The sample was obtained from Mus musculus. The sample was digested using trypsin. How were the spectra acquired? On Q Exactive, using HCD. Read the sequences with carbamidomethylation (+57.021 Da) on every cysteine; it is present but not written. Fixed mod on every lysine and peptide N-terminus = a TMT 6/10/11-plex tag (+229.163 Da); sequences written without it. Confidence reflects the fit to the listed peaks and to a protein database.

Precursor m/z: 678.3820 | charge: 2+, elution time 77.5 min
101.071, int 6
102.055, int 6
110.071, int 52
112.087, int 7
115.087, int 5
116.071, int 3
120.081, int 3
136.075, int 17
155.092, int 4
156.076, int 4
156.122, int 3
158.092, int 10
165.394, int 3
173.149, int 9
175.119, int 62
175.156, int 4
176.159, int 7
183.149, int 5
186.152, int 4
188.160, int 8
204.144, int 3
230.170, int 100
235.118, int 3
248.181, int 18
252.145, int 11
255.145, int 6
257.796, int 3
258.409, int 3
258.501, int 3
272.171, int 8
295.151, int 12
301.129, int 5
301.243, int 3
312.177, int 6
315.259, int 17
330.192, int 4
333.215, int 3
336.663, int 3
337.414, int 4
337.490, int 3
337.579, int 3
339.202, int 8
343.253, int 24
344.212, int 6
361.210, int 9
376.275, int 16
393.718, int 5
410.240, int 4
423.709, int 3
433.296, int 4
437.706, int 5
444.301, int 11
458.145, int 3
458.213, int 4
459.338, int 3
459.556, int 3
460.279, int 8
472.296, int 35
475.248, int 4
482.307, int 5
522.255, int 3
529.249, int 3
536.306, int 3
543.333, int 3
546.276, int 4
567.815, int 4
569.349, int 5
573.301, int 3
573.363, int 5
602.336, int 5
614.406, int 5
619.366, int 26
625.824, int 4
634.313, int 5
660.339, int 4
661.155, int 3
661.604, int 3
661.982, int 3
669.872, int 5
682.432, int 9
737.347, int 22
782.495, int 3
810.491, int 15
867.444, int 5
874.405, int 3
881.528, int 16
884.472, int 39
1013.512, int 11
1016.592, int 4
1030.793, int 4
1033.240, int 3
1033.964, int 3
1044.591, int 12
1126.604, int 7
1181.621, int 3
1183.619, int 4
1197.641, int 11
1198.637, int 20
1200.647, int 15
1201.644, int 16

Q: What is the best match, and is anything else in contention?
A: LEPLQAYHR (confident, 99%)

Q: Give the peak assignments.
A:
- 175.119: y1
- 312.177: y2
- 546.276: y4
- 884.472: y7
- 1013.512: y8
- 343.253: b1
- 472.296: b2
- 569.349: b3
- 682.432: b4
- 810.491: b5
- 881.528: b6
- 1044.591: b7
- 158.092: y1-NH3
- 295.151: y2-NH3
- 458.213: y3-NH3
- 529.249: y4-NH3
- 867.444: y7-NH3
- 315.259: a1
- 444.301: a2
- 782.495: a5
- 1016.592: a7
- 669.872: parent-NH3(2+)
- 301.129: internal-YH
- 339.202: internal-PLQ
- 410.240: internal-PLQA
- 573.301: internal-PLQAY
- 101.071: imm(Q)
- 102.055: imm(E)
- 110.071: imm(H)
- 112.087: imm(R-NH3)
- 136.075: imm(Y)
- 230.170: whole tag

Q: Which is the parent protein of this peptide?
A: GDP-fucose protein O-fucosyltransferase 1 (Pofut1, Q91ZW2), residues 98 to 106.

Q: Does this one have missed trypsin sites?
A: No, none.

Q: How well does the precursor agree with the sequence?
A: Error in ppm: -4.8 (calculated m/z 678.3853).